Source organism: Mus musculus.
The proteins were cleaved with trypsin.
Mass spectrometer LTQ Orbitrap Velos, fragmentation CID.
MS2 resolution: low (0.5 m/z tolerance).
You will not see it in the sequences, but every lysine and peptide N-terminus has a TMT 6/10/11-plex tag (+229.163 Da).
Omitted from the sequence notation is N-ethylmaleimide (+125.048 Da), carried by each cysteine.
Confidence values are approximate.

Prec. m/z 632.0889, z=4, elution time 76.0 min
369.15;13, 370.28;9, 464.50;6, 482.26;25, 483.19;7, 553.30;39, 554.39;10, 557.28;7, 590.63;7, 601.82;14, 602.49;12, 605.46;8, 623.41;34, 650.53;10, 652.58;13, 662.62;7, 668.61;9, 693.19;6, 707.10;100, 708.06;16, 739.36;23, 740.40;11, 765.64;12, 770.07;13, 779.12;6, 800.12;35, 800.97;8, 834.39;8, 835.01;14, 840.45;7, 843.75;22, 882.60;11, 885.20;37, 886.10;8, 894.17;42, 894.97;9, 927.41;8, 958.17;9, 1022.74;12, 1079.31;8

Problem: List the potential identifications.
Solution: {"VPASEAFRDPIWSTWALHGR": 0.99}

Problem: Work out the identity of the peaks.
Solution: 369.15 [y3], 482.26 [y4], 553.30 [y5], 739.36 [y6], 840.45 [y7], 927.41 [y8], 464.50 [y8^2], 557.28 [y9^2], 662.62 [y11^2], 601.82 [b9^2], 650.53 [b10^2], 707.10 [b11^2], 800.12 [b12^2], 843.75 [b13^2], 894.17 [b14^2], 1022.74 [b16^2], 1079.31 [b17^2], 765.64 [b18^3], 834.39 [b13-18^2], 885.20 [b14-18^2], 483.19 [y4 M+1], 554.39 [y5 M+1], 740.40 [y6 M+1]